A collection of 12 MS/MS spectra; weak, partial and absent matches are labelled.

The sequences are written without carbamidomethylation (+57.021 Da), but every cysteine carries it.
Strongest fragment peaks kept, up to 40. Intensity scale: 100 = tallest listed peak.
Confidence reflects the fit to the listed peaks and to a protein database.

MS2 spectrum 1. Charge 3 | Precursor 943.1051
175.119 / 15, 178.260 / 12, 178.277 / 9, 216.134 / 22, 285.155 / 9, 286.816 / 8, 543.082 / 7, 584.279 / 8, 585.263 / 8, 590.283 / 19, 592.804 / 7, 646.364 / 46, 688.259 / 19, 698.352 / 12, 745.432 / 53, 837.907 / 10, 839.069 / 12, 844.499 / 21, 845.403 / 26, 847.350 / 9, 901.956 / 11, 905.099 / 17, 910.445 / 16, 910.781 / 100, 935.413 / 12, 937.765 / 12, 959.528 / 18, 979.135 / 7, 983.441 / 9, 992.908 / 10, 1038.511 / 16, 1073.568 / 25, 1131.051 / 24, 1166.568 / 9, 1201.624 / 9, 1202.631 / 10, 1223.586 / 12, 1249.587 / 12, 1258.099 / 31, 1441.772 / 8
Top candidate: unknown

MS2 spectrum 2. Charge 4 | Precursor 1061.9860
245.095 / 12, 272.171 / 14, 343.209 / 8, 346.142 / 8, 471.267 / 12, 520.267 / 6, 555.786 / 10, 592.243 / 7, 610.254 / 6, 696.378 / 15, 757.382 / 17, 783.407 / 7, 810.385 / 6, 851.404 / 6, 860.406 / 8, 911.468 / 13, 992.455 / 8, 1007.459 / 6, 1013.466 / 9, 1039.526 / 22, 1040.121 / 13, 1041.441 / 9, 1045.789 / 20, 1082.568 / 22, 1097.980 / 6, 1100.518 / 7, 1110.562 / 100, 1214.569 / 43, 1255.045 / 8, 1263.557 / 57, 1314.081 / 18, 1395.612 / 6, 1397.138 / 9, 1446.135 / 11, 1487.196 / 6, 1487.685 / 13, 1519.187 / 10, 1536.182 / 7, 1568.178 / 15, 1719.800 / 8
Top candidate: SVRQPQSQQAPM(+15.99)TYTPSFIASDEAARNS(+79.97)EVDLNEEPR, 55%; or SVRQPQSQQAPM(+15.99)TYTPSFIAS(+79.97)DEAARNSEVDLNEEPR, 45%
Same sequence; the site is what is uncertain.
Annotated peaks (top candidate): int PM(+15.99) at 245.10 | y2+ at 272.17 | b3+ at 343.21 | int PM(+15.99)T at 346.14 | b4+ at 471.27 | b9++ at 520.27 | b10++ at 555.79 | int PM(+15.99)TYT at 610.25 | b6+ at 696.38 | y6+ at 757.38 | b7+ at 783.41 | b15-H2O++ at 851.40 | b15++ at 860.41 | b8+ at 911.47 | y18-H3PO4++ at 992.46 | b9+ at 1039.53 | y18++ at 1041.44 | y27+++ at 1045.79 | a10+ at 1082.57 | y19++ at 1097.98 | y9+ at 1100.52 | b10+ at 1110.56 | y22-H3PO4++ at 1214.57 | y22-NH3++ at 1255.05 | y22++ at 1263.56 | y23++ at 1314.08 | y24++ at 1395.61 | y25-H3PO4++ at 1397.14 | y25++ at 1446.14 | y27-H3PO4++ at 1519.19 | y27-CH4SO++ at 1536.18 | y27++ at 1568.18 | b15+ at 1719.80

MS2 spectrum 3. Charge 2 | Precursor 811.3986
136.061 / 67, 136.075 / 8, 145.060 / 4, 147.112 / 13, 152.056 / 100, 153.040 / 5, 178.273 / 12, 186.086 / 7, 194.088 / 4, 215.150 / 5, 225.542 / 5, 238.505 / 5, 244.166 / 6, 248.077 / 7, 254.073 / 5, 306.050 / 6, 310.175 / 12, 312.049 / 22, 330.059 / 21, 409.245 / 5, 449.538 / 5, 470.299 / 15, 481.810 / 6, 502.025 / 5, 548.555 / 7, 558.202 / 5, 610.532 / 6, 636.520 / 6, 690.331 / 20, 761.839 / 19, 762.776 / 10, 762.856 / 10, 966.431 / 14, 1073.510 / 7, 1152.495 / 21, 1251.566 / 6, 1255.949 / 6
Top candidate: LEKVGEGTY(+79.97)GVVYK, 90%; or LEKVGEGT(+79.97)YGVVYK, 10%
Same sequence; the site is what is uncertain.
Annotated peaks (top candidate): imm. Y at 136.08 | y1+ at 147.11 | y2+ at 310.18 | y3+ at 409.25 | b4+ at 470.30 | y12++ at 690.33 | y8+ at 966.43 | y10+ at 1152.50 | y11+ at 1251.57

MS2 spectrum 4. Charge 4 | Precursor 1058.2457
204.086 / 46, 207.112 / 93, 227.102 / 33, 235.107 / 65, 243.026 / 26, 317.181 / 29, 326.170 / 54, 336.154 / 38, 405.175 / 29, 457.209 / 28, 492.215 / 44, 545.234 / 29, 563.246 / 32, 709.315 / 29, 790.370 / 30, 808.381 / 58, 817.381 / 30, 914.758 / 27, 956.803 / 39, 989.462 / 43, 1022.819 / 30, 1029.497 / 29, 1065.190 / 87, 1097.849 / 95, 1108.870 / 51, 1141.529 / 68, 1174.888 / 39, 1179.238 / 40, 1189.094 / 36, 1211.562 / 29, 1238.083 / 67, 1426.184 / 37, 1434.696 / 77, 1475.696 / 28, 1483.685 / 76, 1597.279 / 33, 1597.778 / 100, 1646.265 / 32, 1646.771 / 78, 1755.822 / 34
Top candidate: unassigned

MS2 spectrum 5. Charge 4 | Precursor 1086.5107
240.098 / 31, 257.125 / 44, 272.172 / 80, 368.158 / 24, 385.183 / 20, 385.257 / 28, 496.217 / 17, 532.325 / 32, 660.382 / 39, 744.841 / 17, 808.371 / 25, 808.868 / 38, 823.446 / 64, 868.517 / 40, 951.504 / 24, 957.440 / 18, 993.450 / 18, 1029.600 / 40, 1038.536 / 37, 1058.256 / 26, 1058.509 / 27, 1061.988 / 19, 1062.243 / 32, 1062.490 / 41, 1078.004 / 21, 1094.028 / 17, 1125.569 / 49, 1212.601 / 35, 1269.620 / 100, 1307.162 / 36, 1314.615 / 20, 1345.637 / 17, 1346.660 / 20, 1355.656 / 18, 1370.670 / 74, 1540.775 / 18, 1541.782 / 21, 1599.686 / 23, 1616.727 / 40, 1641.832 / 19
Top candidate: none found

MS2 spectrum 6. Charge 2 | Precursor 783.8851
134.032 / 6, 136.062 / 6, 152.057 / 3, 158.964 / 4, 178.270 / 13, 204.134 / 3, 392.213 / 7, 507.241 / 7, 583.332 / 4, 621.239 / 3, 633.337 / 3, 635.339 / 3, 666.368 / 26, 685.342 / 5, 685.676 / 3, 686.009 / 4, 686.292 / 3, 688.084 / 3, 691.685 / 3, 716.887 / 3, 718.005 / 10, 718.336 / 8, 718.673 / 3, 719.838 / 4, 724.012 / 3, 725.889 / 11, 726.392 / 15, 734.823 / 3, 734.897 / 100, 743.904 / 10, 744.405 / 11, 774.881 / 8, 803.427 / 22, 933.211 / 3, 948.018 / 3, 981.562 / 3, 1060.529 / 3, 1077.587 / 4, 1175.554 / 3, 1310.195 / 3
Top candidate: unassigned

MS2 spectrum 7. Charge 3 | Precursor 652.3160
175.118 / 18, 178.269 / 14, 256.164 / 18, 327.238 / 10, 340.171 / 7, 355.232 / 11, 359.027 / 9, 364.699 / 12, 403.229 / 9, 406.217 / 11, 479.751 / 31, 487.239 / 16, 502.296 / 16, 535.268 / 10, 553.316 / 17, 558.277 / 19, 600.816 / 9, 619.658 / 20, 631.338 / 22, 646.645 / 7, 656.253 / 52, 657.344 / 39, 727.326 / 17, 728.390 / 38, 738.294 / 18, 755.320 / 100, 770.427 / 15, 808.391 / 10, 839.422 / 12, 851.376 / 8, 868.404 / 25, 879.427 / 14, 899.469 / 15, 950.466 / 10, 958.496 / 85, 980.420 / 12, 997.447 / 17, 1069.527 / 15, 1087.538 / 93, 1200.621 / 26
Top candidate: unassigned

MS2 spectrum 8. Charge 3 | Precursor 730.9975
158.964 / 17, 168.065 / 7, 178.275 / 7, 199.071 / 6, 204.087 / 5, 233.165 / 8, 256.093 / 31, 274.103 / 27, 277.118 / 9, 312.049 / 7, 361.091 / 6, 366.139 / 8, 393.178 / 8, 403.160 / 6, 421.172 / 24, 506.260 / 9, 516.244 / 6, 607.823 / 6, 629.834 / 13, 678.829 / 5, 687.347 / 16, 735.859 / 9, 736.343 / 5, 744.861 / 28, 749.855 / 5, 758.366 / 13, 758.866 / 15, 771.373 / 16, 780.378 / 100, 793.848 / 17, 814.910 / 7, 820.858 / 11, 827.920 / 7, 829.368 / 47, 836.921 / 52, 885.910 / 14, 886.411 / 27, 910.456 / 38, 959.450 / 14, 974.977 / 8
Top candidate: no peptide assigned

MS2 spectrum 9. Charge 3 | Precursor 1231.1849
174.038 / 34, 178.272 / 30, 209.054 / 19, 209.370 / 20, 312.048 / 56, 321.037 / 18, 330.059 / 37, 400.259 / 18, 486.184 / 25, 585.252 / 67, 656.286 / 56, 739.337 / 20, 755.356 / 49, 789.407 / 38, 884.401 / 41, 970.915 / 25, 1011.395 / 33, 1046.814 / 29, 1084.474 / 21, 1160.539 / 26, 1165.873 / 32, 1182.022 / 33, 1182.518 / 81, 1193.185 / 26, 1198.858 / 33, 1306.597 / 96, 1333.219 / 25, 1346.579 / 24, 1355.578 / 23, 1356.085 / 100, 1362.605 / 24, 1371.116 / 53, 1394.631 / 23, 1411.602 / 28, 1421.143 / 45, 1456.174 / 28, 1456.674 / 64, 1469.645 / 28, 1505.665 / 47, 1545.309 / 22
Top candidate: no reliable match

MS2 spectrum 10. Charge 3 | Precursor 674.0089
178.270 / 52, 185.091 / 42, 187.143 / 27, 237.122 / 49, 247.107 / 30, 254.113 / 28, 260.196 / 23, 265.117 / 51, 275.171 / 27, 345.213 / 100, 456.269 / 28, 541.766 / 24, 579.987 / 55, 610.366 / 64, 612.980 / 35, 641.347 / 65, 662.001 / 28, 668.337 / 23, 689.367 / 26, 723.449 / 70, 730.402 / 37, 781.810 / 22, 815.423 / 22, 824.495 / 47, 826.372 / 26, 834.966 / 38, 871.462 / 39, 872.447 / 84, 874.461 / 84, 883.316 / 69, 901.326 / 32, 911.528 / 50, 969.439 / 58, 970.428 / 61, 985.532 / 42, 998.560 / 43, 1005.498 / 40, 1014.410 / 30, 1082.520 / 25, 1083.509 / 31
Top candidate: unidentified

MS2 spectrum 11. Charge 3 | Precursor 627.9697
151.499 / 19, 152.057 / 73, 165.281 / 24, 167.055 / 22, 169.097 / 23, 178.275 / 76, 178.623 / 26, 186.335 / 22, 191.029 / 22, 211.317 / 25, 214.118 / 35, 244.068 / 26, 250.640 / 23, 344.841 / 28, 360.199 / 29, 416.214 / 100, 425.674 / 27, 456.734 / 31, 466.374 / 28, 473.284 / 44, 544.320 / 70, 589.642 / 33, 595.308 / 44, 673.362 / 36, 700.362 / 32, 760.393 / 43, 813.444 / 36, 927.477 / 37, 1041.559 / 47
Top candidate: no reliable match

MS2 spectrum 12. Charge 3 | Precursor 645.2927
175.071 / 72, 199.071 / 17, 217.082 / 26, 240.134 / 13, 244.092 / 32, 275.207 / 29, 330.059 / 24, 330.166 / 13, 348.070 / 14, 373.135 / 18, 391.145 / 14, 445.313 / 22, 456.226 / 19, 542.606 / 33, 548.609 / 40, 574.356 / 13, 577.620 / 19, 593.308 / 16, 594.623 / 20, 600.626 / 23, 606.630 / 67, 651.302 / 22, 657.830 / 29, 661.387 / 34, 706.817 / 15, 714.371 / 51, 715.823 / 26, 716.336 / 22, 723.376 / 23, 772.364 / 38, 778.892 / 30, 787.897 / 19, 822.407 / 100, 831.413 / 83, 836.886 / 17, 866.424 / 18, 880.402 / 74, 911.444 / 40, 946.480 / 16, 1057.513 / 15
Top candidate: SSSELEKESS(+79.97)ESEAVKK, 65%; or SSSELEKES(+79.97)SESEAVKK, 30%; or SSSELEKESSES(+79.97)EAVKK, 5%
Same sequence; the site is what is uncertain.
Annotated peaks (top candidate): b2+ at 175.07 | int SE-H2O at 199.07 | int SE at 217.08 | b3-H2O+ at 244.09 | y2+ at 275.21 | int SEL at 330.17 | b4-H2O+ at 373.14 | b4+ at 391.15 | y4+ at 445.31 | y5+ at 574.36 | y11++ at 651.30 | y6+ at 661.39 | y12-H2O++ at 706.82 | y12++ at 715.82 | y12++ iso1 at 716.34 | y13-H3PO4++ at 723.38 | y13++ at 772.36 | y14-H3PO4++ at 787.90 | y15-H3PO4++ at 831.41 | y14++ at 836.89 | y15++ at 880.40 | y9-H3PO4+ at 946.48

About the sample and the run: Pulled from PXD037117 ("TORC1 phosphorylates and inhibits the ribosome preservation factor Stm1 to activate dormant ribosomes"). Organisms in this study: Saccharomyces cerevisiae and Homo sapiens. The peptides were measured on Orbitrap Fusion Lumos.